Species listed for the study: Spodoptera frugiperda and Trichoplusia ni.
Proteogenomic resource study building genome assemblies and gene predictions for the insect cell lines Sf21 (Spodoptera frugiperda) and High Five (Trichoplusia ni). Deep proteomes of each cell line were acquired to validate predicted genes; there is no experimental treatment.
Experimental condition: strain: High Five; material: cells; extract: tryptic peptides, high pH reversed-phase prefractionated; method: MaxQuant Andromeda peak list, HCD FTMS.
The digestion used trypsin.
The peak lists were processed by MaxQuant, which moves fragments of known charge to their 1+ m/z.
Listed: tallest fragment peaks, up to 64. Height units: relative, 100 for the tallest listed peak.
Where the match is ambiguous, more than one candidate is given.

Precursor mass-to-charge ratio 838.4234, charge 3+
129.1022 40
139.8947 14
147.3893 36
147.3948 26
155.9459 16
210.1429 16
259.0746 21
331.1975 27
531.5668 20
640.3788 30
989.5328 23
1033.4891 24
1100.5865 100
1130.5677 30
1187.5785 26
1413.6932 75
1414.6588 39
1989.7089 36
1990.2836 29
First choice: QRLELMNSKPEGPPMTQAQTEK [60%]
Matched peaks: 129.1022 = y1-H2O, 640.3788 = b5, 1033.4891 = y9, 1100.5865 = b9, 1130.5677 = y10, 1187.5785 = y11, 1413.6932 = y13